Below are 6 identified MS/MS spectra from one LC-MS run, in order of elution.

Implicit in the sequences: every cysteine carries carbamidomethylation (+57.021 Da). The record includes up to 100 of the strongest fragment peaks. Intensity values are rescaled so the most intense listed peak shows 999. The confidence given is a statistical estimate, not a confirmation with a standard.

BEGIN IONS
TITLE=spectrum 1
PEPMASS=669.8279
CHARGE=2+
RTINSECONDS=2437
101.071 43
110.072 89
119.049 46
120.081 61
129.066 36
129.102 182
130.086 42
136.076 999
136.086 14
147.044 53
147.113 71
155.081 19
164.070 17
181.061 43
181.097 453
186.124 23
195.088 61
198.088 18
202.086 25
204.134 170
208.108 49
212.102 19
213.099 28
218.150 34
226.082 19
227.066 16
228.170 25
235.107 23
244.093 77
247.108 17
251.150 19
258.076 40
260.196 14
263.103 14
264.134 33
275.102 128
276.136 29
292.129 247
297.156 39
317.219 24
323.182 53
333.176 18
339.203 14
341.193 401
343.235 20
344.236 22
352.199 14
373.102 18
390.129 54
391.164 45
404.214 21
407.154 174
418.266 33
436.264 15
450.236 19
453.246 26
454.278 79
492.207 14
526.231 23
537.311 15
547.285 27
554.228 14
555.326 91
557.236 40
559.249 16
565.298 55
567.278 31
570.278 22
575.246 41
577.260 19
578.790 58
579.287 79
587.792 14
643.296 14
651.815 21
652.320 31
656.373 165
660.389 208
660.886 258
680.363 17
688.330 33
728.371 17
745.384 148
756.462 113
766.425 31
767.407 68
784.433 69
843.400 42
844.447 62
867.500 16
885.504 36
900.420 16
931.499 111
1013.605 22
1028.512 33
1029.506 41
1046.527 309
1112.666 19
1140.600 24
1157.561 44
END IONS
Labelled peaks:
m/z 147.113: y1
m/z 204.134: y2
m/z 341.193: y3
m/z 454.278: y4
m/z 555.326: y5
m/z 656.373: y6
m/z 784.433: y7
m/z 931.499: y8
m/z 1046.527: y9
m/z 587.792: y10++
m/z 292.129: b2
m/z 407.154: b3
m/z 554.228: b4
m/z 129.102: y1-H2O
m/z 130.086: y1-NH3
m/z 186.124: y2-H2O
m/z 323.182: y3-H2O
m/z 436.264: y4-H2O
m/z 537.311: y5-H2O
m/z 766.425: y7-H2O
m/z 767.407: y7-NH3
m/z 1028.512: y9-H2O
m/z 1029.506: y9-NH3
m/z 1157.561: y10-NH3
m/z 578.790: y10-H2O++
m/z 579.287: y10-NH3++
m/z 275.102: b2-NH3
m/z 390.129: b3-NH3
m/z 559.249: b9-NH3++
m/z 264.134: a2
m/z 526.231: a4
m/z 195.088: HG internal
m/z 235.107: DF-CO internal
m/z 244.093: QD internal
m/z 251.150: IH internal
m/z 263.103: DF internal
m/z 276.136: FQ internal
m/z 352.199: TIH internal
m/z 391.164: QDF internal
m/z 453.246: TTIH internal
m/z 492.207: DFQT internal
m/z 101.071: immonium Q
m/z 110.072: immonium H
m/z 120.081: immonium F
m/z 136.076: immonium Y
Peptide: YQDFQTTIHGK isolated at M+1
Posterior probability: 99%
Close rivals: n/a
Chemical formula: C60H88N16O19
Intensity explained: 63%

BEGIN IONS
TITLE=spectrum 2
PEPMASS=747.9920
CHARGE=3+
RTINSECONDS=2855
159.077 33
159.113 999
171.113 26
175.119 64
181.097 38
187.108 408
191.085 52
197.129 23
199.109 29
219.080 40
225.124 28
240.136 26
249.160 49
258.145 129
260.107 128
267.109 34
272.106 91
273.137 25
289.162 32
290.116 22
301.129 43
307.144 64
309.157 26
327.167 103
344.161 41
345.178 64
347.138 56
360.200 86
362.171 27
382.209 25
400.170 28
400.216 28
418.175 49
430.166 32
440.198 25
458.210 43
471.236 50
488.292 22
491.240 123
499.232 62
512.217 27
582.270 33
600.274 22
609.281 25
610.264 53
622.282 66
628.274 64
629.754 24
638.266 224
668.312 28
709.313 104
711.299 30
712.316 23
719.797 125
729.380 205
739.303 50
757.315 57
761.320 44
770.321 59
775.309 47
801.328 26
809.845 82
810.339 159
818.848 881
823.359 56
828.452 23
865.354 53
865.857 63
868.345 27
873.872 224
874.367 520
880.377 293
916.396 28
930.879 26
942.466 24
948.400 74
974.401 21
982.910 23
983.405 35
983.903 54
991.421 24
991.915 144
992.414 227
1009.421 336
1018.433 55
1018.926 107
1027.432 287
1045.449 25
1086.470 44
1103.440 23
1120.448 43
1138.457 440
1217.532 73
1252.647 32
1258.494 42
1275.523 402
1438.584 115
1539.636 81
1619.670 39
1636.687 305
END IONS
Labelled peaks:
m/z 175.119: y1
m/z 289.162: y2
m/z 360.200: y3
m/z 491.240: y4
m/z 622.282: y5
m/z 709.313: y6
m/z 823.359: y7
m/z 880.377: y8
m/z 1009.421: y9
m/z 1138.457: y10
m/z 1275.523: y11
m/z 638.266: y11++
m/z 1438.584: y12
m/z 719.797: y12++
m/z 1539.636: y13
m/z 770.321: y13++
m/z 1636.687: y14
m/z 818.848: y14++
m/z 948.400: y16++
m/z 991.915: y17++
m/z 1027.432: y18++
m/z 187.108: b2
m/z 258.145: b3
m/z 345.178: b4
m/z 809.845: b15++
m/z 1120.448: y10-H2O
m/z 1258.494: y11-NH3
m/z 629.754: y11-NH3++
m/z 761.320: y13-H2O++
m/z 1619.670: y14-NH3
m/z 810.339: y14-NH3++
m/z 873.872: y15-H2O++
m/z 874.367: y15-NH3++
m/z 982.910: y17-H2O++
m/z 983.405: y17-NH3++
m/z 1018.433: y18-H2O++
m/z 1018.926: y18-NH3++
m/z 240.136: b3-H2O
m/z 327.167: b4-H2O
m/z 458.210: b5-H2O
m/z 801.328: b15-NH3++
m/z 159.113: a2
m/z 159.077: AS internal
m/z 171.113: VA internal
m/z 181.097: PT-H2O internal
m/z 191.085: SM-CO internal
m/z 199.109: PT internal
m/z 219.080: SM internal
m/z 260.107: MQ internal
m/z 267.109: HE internal
m/z 272.106: ASM-H2O internal
m/z 273.137: YH-CO internal
m/z 290.116: ASM internal
m/z 301.129: YH internal
m/z 344.161: PTY-H2O internal
m/z 347.138: SMQ internal
m/z 362.171: PTY internal
m/z 418.175: ASMQ internal
m/z 499.232: PTYH internal
m/z 628.274: PTYHE internal
m/z 757.315: PTYHEE internal
m/z 983.903: y17-NH3++ 13C
m/z 992.414: y17++ 13C
Peptide: SVASMQPTYHEEGNSMMANR isolated at M+2
Posterior probability: 99%
Close rivals: n/a
Chemical formula: C90H142N28O33S3
Intensity explained: 86%

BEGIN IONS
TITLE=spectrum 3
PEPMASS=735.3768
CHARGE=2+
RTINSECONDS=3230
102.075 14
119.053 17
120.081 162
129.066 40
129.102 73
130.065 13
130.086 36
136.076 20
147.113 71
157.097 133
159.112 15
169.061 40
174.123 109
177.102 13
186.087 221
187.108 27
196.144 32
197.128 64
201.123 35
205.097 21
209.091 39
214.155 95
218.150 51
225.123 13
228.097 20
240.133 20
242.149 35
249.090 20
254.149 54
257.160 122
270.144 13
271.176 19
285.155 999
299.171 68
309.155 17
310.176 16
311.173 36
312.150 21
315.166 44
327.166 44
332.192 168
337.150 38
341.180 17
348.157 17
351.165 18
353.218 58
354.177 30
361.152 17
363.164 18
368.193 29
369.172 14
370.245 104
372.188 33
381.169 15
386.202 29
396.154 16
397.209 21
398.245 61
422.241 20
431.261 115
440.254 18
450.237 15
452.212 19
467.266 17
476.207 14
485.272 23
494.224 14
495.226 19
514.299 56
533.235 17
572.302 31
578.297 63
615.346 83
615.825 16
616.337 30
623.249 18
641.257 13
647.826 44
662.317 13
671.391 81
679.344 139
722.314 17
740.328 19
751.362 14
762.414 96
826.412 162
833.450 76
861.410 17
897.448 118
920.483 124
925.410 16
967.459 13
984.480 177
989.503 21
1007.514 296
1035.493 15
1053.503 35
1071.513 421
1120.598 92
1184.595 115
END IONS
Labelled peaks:
m/z 147.113: y1
m/z 218.150: y2
m/z 332.192: y3
m/z 431.261: y4
m/z 578.297: y5
m/z 679.344: y6
m/z 826.412: y7
m/z 897.448: y8
m/z 984.480: y9
m/z 1071.513: y10
m/z 1184.595: y11
m/z 157.097: b2
m/z 285.155: b3
m/z 485.272: b5
m/z 572.302: b6
m/z 130.086: y1-NH3
m/z 201.123: y2-NH3
m/z 315.166: y3-NH3
m/z 514.299: y5-CH4SO
m/z 615.346: y6-CH4SO
m/z 662.317: y6-NH3
m/z 762.414: y7-CH4SO
m/z 833.450: y8-CH4SO
m/z 920.483: y9-CH4SO
m/z 967.459: y9-NH3
m/z 1007.514: y10-CH4SO
m/z 1053.503: y10-H2O
m/z 1120.598: y11-CH4SO
m/z 647.826: y12-H2O++
m/z 467.266: b5-H2O
m/z 129.102: a2
m/z 257.160: a3
m/z 186.087: GQ internal
m/z 214.155: QI-CO internal
m/z 242.149: QI internal
m/z 249.090: TM(+15.99) internal
m/z 299.171: GQI internal
m/z 348.157: TM(+15.99)V internal
m/z 361.152: M(+15.99)VN internal
m/z 386.202: GQIS internal
m/z 495.226: FTM(+15.99)V internal
m/z 120.081: immonium F
Peptide: VGQISSAFTM(+15.99)VNAK isolated at M+1
Posterior probability: 99%
Close rivals: n/a
Chemical formula: C63H105N17O21S
Intensity explained: 75%

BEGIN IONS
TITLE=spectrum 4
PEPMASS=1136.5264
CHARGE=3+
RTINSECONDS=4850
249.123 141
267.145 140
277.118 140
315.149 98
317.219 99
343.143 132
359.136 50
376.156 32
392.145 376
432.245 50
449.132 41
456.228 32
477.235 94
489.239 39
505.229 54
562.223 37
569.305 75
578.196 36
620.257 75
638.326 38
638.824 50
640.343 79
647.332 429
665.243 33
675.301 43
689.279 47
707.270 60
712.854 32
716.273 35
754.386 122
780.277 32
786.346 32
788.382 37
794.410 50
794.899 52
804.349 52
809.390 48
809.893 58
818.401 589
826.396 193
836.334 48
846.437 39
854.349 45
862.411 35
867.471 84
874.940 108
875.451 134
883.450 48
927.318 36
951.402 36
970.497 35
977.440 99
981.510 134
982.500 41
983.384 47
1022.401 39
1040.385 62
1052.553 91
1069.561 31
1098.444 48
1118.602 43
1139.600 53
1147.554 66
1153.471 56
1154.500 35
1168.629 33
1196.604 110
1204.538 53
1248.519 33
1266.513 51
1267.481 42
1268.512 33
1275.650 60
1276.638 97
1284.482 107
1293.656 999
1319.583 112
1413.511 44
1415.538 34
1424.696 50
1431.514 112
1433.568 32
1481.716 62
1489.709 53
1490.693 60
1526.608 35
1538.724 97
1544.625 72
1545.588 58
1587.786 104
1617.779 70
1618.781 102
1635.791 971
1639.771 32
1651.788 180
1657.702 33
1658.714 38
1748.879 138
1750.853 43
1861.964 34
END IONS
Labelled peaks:
m/z 317.219: y3
m/z 432.245: y4
m/z 569.305: y5
m/z 640.343: y6
m/z 754.386: y7
m/z 867.471: y8
m/z 981.510: y9
m/z 1052.553: y10
m/z 1196.604: y12
m/z 1293.656: y13
m/z 647.332: y13++
m/z 1424.696: y14
m/z 712.854: y14++
m/z 1481.716: y15
m/z 1538.724: y16
m/z 1635.791: y17
m/z 818.401: y17++
m/z 1748.879: y18
m/z 874.940: y18++
m/z 1861.964: y19
m/z 277.118: b2
m/z 392.145: b3
m/z 505.229: b4
m/z 620.257: b5
m/z 854.349: b7
m/z 1284.482: b11
m/z 1431.514: b12
m/z 1544.625: b13
m/z 1657.702: b14
m/z 1275.650: y13-H2O
m/z 1276.638: y13-NH3
m/z 638.326: y13-H2O++
m/z 638.824: y13-NH3++
m/z 1617.779: y17-H2O
m/z 1618.781: y17-NH3
m/z 809.390: y17-H2O++
m/z 809.893: y17-NH3++
m/z 689.279: b6-H2O
m/z 1413.511: b12-H2O
m/z 1526.608: b13-H2O
m/z 249.123: a2
m/z 477.235: a4
m/z 343.143: PGGM internal
m/z 376.156: DM(+15.99)L internal
m/z 449.132: DADM(+15.99) internal
m/z 489.239: DM(+15.99)LL internal
m/z 1658.714: b14 13C
Peptide: FEDIDSFEDADM(+15.99)LLLPGGMPGSANLNAHDGLK isolated at M+2
Posterior probability: 99%
Close rivals: n/a
Chemical formula: C147H225N37O52S2
Intensity explained: 69%

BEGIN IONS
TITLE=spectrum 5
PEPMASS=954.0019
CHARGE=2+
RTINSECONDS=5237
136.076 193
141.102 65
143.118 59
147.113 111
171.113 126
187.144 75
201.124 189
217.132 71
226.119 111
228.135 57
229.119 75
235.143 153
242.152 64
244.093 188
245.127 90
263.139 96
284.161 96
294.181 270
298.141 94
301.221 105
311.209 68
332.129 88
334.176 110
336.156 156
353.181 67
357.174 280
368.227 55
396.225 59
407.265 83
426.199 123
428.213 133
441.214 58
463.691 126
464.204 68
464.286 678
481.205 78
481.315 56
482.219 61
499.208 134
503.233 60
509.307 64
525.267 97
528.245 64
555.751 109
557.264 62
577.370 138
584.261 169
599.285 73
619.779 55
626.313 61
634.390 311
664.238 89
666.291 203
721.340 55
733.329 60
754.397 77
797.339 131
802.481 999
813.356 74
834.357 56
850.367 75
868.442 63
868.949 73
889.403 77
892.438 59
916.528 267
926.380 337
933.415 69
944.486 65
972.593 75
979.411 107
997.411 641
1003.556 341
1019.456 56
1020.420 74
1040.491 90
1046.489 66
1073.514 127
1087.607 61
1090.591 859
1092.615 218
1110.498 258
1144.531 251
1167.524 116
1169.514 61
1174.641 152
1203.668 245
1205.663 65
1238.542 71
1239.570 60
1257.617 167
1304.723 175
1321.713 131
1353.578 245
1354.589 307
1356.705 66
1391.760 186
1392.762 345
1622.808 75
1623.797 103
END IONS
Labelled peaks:
m/z 147.113: y1
m/z 972.593: y8
m/z 1087.607: y9
m/z 1174.641: y10
m/z 1321.713: y11
m/z 1392.762: y12
m/z 754.397: y13++
m/z 1622.808: y14
m/z 868.442: y15++
m/z 171.113: b2
m/z 143.118: a2
m/z 944.486: precursor-H2O++
m/z 868.949: y15++ 13C
m/z 1623.797: y14 13C
Peptide: VAIDDAFSDWKDILGIK isolated at M+1
Posterior probability: 90%
Close rivals: n/a
Chemical formula: C88H136N20O27
Intensity explained: 10%

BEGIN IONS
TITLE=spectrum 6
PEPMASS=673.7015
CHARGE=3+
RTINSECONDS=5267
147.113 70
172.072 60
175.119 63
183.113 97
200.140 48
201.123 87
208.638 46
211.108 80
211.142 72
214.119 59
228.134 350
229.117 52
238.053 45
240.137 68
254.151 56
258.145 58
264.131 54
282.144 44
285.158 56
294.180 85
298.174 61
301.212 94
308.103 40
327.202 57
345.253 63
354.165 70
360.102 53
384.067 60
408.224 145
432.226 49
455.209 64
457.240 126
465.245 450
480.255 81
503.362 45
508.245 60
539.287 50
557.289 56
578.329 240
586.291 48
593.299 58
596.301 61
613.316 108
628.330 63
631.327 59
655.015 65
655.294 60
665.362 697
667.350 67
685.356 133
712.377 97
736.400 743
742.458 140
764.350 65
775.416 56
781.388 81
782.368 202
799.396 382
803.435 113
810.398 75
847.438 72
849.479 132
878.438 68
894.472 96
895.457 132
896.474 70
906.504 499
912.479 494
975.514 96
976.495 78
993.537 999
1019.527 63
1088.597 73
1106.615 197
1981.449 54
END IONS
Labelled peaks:
m/z 147.113: y1
m/z 294.180: y2
m/z 408.224: y3
m/z 465.245: y4
m/z 578.329: y5
m/z 665.362: y6
m/z 736.400: y7
m/z 849.479: y8
m/z 906.504: y9
m/z 993.537: y10
m/z 1106.615: y11
m/z 228.134: b2
m/z 327.202: b3
m/z 557.289: b5
m/z 628.330: b6
m/z 685.356: b7
m/z 799.396: b8
m/z 912.479: b9
m/z 211.108: b2-NH3
m/z 539.287: b5-H2O
m/z 781.388: b8-H2O
m/z 782.368: b8-NH3
m/z 894.472: b9-H2O
m/z 895.457: b9-NH3
m/z 200.140: a2
m/z 172.072: GN internal
m/z 183.113: LS-H2O internal
m/z 201.123: LS internal
m/z 214.119: NV internal
m/z 229.117: VE internal
m/z 240.137: LSG-H2O internal
m/z 258.145: LSG internal
m/z 285.158: GNL internal
m/z 432.226: IGNF internal
Peptide: INVETAGNLLSGLASIGNFK isolated at M+1
Posterior probability: 99%
Close rivals: n/a
Chemical formula: C89H148N24O29
Intensity explained: 71%

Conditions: Organism: Segatella baroniae B14. Digested with trypsin. Instrument: Q Exactive HF (fragmentation by HCD).